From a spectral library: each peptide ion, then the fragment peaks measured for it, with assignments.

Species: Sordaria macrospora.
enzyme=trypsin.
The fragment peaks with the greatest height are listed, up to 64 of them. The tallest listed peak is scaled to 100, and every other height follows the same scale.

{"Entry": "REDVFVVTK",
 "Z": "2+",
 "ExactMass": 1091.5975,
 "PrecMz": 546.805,
 "mz": [84.0447,84.0812,86.0968,86.7032,101.1077,102.0553,110.0713,126.4355,126.4550,126.4703,129.1020,130.0861,136.0755,141.1019,143.1181,145.0984,147.1125,156.0772,157.1093,169.0974,171.1492,173.0923,173.1281,175.1187,183.1124,187.1078,196.9592,201.1233,204.1334,212.1392,223.1561,230.1497,231.1343,239.1547,248.1602,256.1279,324.1622,329.2219,347.2288,373.6959,401.1766,446.2902,462.7678,473.7526,500.2428,504.7697,537.8005,619.3186,630.2771,647.3137,681.2904,692.4352,718.3849,729.3549,746.3833,817.4577,828.4200,845.4510,845.6226,902.4802,918.4991,928.4860,946.4978,964.5104],
 "intensity": [6,21,18,1,2,5,10,2,2,2,42,23,2,2,2,1,42,1,1,2,1,2,5,4,1,1,6,5,2,3,2,20,1,11,62,1,2,2,17,3,16,1,2,2,17,1,8,4,2,57,3,3,25,6,100,37,3,69,2,9,10,9,18,3],
 "assignment": ["imm(E-H2O)","imm(K-NH3)","","","imm(K)","imm(E)","","","","","y1-H2O","y1-NH3","","","","","y1","","","","","","internal VT-CO","","internal VT-H2O","","","internal VT","","","","y2-H2O","y2-NH3","","y2","","b5++","y3-H2O","y3","b6++","b3","","","b8++","b4","","precursor-H2O++","a5","","b5","","y6","a6","b6-NH3","b6","a7","b7-NH3","b7","","","y8-H2O","b8-H2O","b8",""]}
Confidence in the match: near certain

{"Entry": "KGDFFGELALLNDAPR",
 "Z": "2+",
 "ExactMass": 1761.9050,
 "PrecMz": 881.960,
 "mz": [121.0831,129.1023,136.0760,147.1136,167.0820,175.1192,185.0920,186.1234,196.8083,210.1124,212.1035,217.0823,245.1322,255.1456,272.1726,283.1407,297.1562,301.1498,317.1758,320.1237,343.2083,420.2245,433.2643,444.2270,448.2188,458.2405,511.2148,525.3033,567.2930,572.2804,580.2834,595.2866,596.2695,634.2875,652.3143,685.3611,709.4235,753.3578,781.3503,798.4485,866.4320,869.4818,879.4341,894.4363,954.4342,961.9462,965.4764,982.5728,1006.5979,1078.5488,1093.5946,1111.6062,1123.4716,1168.6331,1169.6217,1191.6327,1315.7026,1406.6663,1420.7095,1462.7694,1491.7217,1577.7952,1634.8203,1744.8833],
 "intensity": [3,31,9,4,4,17,4,5,8,7,8,4,5,21,16,10,6,25,3,4,72,8,4,4,18,4,4,5,13,19,4,16,4,4,4,26,46,4,20,32,10,66,4,20,4,4,19,46,44,14,4,20,6,100,6,12,65,4,28,33,11,11,41,47],
 "assignment": ["","","","","","y1","","b2","","","","","","y2-NH3","y2","b3-H2O","","b3","","internal GDF","y3","a4","","","b4","y4","","","a5","y5","","b5","","","b6","y6","","a7","b7","y7","","y8","","b8","","","b9","y9","","b10","y10-H2O","y10","","y11","","b11","y12","","b13","y13","","y14","y15",""]}
Confidence in the match: near certain

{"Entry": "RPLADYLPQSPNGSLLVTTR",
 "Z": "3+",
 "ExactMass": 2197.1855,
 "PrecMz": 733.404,
 "mz": [157.0975,175.1189,184.1080,187.1083,198.1240,212.1028,216.0975,226.1185,227.1758,269.1245,276.1665,281.1259,285.1558,295.1404,296.1207,313.1504,317.1765,321.1172,338.1456,339.1307,356.1559,377.2140,452.2162,459.2578,476.2823,529.8048,553.3103,564.3163,589.3671,685.8774,688.3810,702.4520,716.3728,784.4473,789.4858,801.4619,811.4429,829.4567,846.5071,925.5043,943.5311,960.5490,971.5305,972.5201,977.5026,1026.5767,1039.5828,1040.5809,1054.5696,1057.6001,1096.5895,1113.6101,1123.5929,1124.5841,1126.6107,1140.6058,1141.6042,1144.6355,1238.6427,1255.6675,1272.6920,1334.7091,1352.7196,1369.7400],
 "intensity": [1,2,1,1,3,4,2,22,1,2,2,1,2,3,2,15,1,2,1,1,2,11,1,2,12,2,20,1,14,1,1,10,30,2,7,32,2,100,22,3,3,19,3,1,1,6,4,7,16,84,4,11,4,5,6,1,24,37,1,2,5,3,8,15],
 "assignment": ["","y1","internal PN-CO","","internal PQ-CO","internal PN","internal QS","internal PQ","internal LL","internal PNG","y2","","","internal PQS-H2O","","internal PQS","","","","","internal SPNG","y3","","y4-NH3","y4","","b5","","y5","","a6","y6","b6","","y7","a7","b7-H2O","b7","y8","","","y9","","","","a9","y10-H2O","y10-NH3","b9","y10","","a10","b10-H2O","b10-NH3","","","b10","y11","b11","y12-NH3","y12","","","y13"]}
Confidence in the match: near certain

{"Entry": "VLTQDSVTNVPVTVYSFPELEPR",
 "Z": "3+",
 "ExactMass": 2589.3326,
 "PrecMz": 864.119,
 "mz": [185.1647,197.1287,201.1233,213.1596,216.0974,227.1025,254.1531,255.1441,272.1715,280.1655,298.1759,314.2059,340.1871,345.1424,379.2339,397.2448,401.2139,469.2288,501.2652,514.2990,557.2918,616.2952,626.3184,629.3282,643.3428,644.3264,680.3491,723.3608,725.3789,727.3276,740.3933,743.3979,744.3799,815.3800,826.4315,827.4074,844.4316,845.4027,887.4623,922.4560,940.4744,941.4655,956.4761,958.4816,974.4943,1012.5273,1022.5231,1039.5398,1040.5310,1057.5491,1059.5383,1119.5355,1137.5599,1154.6019,1236.6293,1253.6564,1319.6643,1336.7292,1337.6763,1436.7314,1515.7542,1533.8000,1534.7898,1535.7568],
 "intensity": [5,8,5,5,3,4,2,3,29,43,14,2,2,3,8,3,3,3,3,11,4,4,4,2,4,4,2,3,7,3,100,5,2,3,2,3,2,9,37,3,6,5,2,16,66,2,6,12,15,77,2,3,90,2,19,2,2,3,33,5,3,12,16,2],
 "assignment": ["a2","internal VP","internal VT","b2","internal TN","internal PE","","y2-NH3","y2","internal PVT-H2O","internal PVT","b3","internal PEL","internal TQD","","internal VPVT","y3","internal PELE","","y4","b5","","b6-H2O","","y5","b6","","y6-NH3","b7-H2O","","y6","b7","","","b8-H2O","b8-NH3","b8","","y7","","b9-H2O","b9-NH3","y8-H2O","b9","y8","","","b10-H2O","b10-NH3","b10","","y9-H2O","y9","b11","y10","b12","y11-H2O","b13-H2O","y11","y12","","y13","",""]}
Confidence in the match: near certain

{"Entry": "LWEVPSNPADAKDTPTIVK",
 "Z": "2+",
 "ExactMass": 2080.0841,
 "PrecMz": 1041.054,
 "mz": [147.1128,159.0917,183.1123,187.0871,246.1813,272.1758,281.1243,299.1347,300.1710,312.1548,316.1277,415.1971,429.2131,483.2536,500.2856,510.1323,528.2816,557.3636,582.2476,625.3130,628.3494,658.4156,773.4327,777.4105,777.9136,781.3804,782.3716,826.4049,827.4445,891.9651,896.4095,901.5289,972.5783,997.4501,1009.5094,1010.7495,1011.5324,1087.5792,1110.5649,1158.6334,1159.6577,1218.6202,1238.6545,1255.6886,1271.6709,1272.7036,1301.6128,1308.6182,1309.6357,1370.6987,1407.6627,1408.6831,1456.7683,1457.7590,1510.7480,1536.8164,1537.7771,1553.3979,1553.8225,1554.8162,1555.7820,1613.5825,1653.8606,1782.9167],
 "intensity": [3,4,1,5,6,19,4,7,59,5,6,9,80,1,5,1,12,6,3,1,2,16,5,17,39,2,2,4,11,3,4,6,18,8,3,2,2,5,3,2,2,3,2,36,6,2,2,4,4,4,6,7,3,6,2,14,3,1,41,100,10,2,4,5],
 "assignment": ["y1","imm(W)","","","y2","a2","internal PSN-H2O","internal PSN","b2","","internal WE","internal WEV","b3","internal PADAK","a4","","b4","y5","internal PSNPAD","","y12++","y6","y7","y15++","","","","b7","","","","y8","y9","","","","","","","y11","","","y12-NH3","y12","","","","","","","","","y14","","","y15-NH3","","","y15","","","","",""]}
Confidence in the match: near certain

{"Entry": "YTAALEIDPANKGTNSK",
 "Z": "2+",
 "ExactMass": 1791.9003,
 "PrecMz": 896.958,
 "mz": [129.1020,136.0756,147.1127,185.1285,192.1013,234.1443,237.1228,243.1330,247.1076,256.1661,265.1188,314.1709,318.1445,336.1552,339.2016,348.1880,357.2130,362.1714,379.1983,385.2083,407.1920,411.2336,449.2372,468.2480,475.2559,486.2574,487.2546,488.2487,492.2834,502.2650,506.2568,518.2230,520.2781,536.2329,560.2697,604.3015,631.3069,634.3540,635.3472,649.3173,694.3599,729.8800,748.3951,762.3958,765.4021,788.3802,877.4197,888.4491,899.4655,916.4849,1014.4968,1015.4768,1031.5112,1127.5679,1144.5927,1256.6296,1273.6351,1369.6851,1386.7101,1387.7131,1427.7090,1446.7224,1458.7493,1529.8008],
 "intensity": [2,9,2,3,3,5,7,4,13,3,6,3,23,15,3,4,8,3,8,6,22,4,3,6,6,6,12,4,7,8,12,2,8,4,2,3,10,6,3,13,3,3,7,3,6,3,5,3,10,100,4,3,40,3,27,10,32,4,9,14,3,2,6,5],
 "assignment": ["y1-H2O","imm(Y)","y1","internal AL","","y2","a2","internal LE","b2-H2O","internal AAL","b2","internal ALE","b3-H2O","b3","","y3","internal TAAL","","a4","internal AALE","b4","internal PANK","y4","","","","","y5-H2O","a5","b5-H2O","y5","","b5","","","","b6-H2O","y6","","b6","","","y7","b7","","","b8","precursor-NH3++","y9-NH3","y9","","","y10","y11-NH3","y11","","y12","y13-NH3","y13","y13 iso1","b14-H2O","","",""]}
Confidence in the match: near certain